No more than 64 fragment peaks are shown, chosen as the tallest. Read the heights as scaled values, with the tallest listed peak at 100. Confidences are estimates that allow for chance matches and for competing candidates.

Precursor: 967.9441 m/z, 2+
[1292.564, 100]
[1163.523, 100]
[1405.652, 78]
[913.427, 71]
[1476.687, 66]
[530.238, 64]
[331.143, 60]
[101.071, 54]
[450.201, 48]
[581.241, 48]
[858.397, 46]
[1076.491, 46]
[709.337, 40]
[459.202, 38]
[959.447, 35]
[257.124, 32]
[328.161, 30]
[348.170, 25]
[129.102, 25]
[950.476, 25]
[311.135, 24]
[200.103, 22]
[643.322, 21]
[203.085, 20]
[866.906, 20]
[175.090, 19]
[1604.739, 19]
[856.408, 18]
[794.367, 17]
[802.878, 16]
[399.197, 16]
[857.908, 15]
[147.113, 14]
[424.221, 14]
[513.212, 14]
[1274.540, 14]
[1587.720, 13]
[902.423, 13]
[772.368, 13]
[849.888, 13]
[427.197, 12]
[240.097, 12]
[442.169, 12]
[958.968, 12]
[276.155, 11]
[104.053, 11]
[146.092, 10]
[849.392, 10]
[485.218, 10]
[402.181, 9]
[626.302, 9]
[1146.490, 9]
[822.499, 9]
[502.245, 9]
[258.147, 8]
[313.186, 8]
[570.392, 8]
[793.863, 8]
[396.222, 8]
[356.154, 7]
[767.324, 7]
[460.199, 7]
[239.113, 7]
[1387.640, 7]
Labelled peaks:
| m/z | ion |
|---|---|
| 101.071 | Q immonium |
| 104.053 | M immonium |
| 129.102 | y1-H2O |
| 147.113 | y1 |
| 175.090 | a2 |
| 200.103 | internal AQ |
| 203.085 | b2 |
| 257.124 | internal QQ |
| 258.147 | y2-H2O |
| 276.155 | y2 |
| 313.186 | internal QAL |
| 328.161 | internal AQQ |
| 331.143 | b3 |
| 399.197 | internal AQQA |
| 450.201 | y3 |
| 459.202 | b4 |
| 502.245 | a5 |
| 513.212 | b5-NH3 |
| 530.238 | b5 |
| 581.241 | y4 |
| 626.302 | b6-NH3 |
| 643.322 | b6 |
| 709.337 | y5 |
| 772.368 | b7 |
| 793.863 | y13-H2O++ |
| 794.367 | y13-NH3++ |
| 802.878 | y13++ |
| 856.408 | y6 |
| 857.908 | y14-H2O++ |
| 858.397 | y14-NH3++ |
| 866.906 | y14++ |
| 902.423 | y15++ |
| 913.427 | y7 |
| 1076.491 | y8 |
| 1146.490 | y9-NH3 |
| 1163.523 | y9 |
| 1292.564 | y10 |
| 1387.640 | y11-H2O |
| 1405.652 | y11 |
| 1476.687 | y12 |
| 1587.720 | y13-NH3 |
| 1604.739 | y13 |
Rank 1: MAQQALESYGFKMC[Propionamide]EK (0.90)
Formula: C83H131N21O26S3
Theoretical neutral mass: 1933.8736 Da
Precursor error: +0.0 ppm
Bond coverage: 15 of 15
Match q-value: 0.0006
Protein: Formate acetyltransferase (Amuc_1543, B2ULH7)
Protein positions: 124-139
Organism: Akkermansia muciniphila

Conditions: The biological source of the sample is Akkermansia muciniphila ATCC BAA-835. Conditions of this sample: strain: MucT (ATCC BAA-835); material: cells; medium: basal medium; treatment: vehicle control; time: 21 h. Protease used: trypsin. Mass spectrometer Orbitrap Exploris 480, fragmentation HCD.